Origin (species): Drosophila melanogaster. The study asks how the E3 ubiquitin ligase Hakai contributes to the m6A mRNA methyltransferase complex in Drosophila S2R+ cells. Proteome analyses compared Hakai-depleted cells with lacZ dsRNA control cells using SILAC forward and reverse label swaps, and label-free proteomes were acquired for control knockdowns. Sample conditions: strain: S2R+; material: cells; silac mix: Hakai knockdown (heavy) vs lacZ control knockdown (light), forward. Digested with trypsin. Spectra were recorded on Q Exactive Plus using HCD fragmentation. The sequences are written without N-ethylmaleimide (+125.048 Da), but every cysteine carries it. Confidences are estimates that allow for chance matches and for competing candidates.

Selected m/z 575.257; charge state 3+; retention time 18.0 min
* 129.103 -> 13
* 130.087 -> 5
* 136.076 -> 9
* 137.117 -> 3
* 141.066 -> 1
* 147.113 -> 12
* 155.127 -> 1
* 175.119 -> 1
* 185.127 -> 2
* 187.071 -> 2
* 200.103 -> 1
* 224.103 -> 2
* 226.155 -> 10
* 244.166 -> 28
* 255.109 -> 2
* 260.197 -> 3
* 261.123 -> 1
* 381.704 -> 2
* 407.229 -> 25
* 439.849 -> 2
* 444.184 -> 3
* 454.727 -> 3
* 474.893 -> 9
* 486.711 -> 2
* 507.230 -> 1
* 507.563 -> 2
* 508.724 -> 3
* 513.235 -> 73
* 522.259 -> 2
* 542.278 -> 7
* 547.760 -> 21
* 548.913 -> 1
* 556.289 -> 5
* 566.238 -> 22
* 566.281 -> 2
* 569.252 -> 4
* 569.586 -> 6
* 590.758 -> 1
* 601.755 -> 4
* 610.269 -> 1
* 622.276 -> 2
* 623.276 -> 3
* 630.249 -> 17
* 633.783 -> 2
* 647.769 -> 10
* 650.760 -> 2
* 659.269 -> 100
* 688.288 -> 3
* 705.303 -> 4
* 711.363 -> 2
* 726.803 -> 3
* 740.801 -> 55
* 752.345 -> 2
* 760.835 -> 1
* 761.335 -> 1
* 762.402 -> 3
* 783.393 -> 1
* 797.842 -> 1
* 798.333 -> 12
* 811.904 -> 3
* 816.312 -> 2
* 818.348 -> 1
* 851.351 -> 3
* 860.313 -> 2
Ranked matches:
* ADDRGDGERTEDYPK (very strong, 99%)
Theoretical neutral mass: 1722.7445 Da
Explained intensity: 78%
Bond coverage: 10 of 14
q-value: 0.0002
Precursor neutral mass: 1722.749 Da
Order not shown by the fragments: A1-D2, G5-D6, G7-E8, T10-E11
Fragment matches:
* 129.103 -> 13 <y1-H2O>
* 130.087 -> 5 <y1-NH3>
* 136.076 -> 9 <immonium Y>
* 137.117 -> 3 <?>
* 141.066 -> 1 <?>
* 147.113 -> 12 <y1>
* 155.127 -> 1 <?>
* 175.119 -> 1 <?>
* 185.127 -> 2 <?>
* 187.071 -> 2 <b2>
* 200.103 -> 1 <?>
* 224.103 -> 2 <?>
* 226.155 -> 10 <y2-H2O>
* 244.166 -> 28 <y2>
* 255.109 -> 2 <?>
* 260.197 -> 3 <?>
* 261.123 -> 1 <YP internal>
* 381.704 -> 2 <?>
* 407.229 -> 25 <y3>
* 439.849 -> 2 <?>
* 444.184 -> 3 <DDRG internal>
* 454.727 -> 3 <y7^2>
* 474.893 -> 9 <y12^3>
* 486.711 -> 2 <b9^2>
* 507.230 -> 1 <?>
* 507.563 -> 2 <?>
* 508.724 -> 3 <?>
* 513.235 -> 73 <y13^3>
* 522.259 -> 2 <y4>
* 542.278 -> 7 <?>
* 547.760 -> 21 <y9^2>
* 548.913 -> 1 <?>
* 556.289 -> 5 <?>
* 566.238 -> 22 <?>
* 566.281 -> 2 <?>
* 569.252 -> 4 <p-H2O^3>
* 569.586 -> 6 <p-NH3^3>
* 590.758 -> 1 <?>
* 601.755 -> 4 <b11^2>
* 610.269 -> 1 <?>
* 622.276 -> 2 <?>
* 623.276 -> 3 <?>
* 630.249 -> 17 <b6>
* 633.783 -> 2 <y11^2>
* 647.769 -> 10 <?>
* 650.760 -> 2 <b12-NH3^2>
* 659.269 -> 100 <b12^2>
* 688.288 -> 3 <?>
* 705.303 -> 4 <?>
* 711.363 -> 2 <?>
* 726.803 -> 3 <?>
* 740.801 -> 55 <b13^2>
* 752.345 -> 2 <y6>
* 760.835 -> 1 <y13-NH3^2>
* 761.335 -> 1 <y13-NH3^2 M+1>
* 762.402 -> 3 <?>
* 783.393 -> 1 <?>
* 797.842 -> 1 <?>
* 798.333 -> 12 <?>
* 811.904 -> 3 <?>
* 816.312 -> 2 <b8>
* 818.348 -> 1 <y14-NH3^2>
* 851.351 -> 3 <?>
* 860.313 -> 2 <?>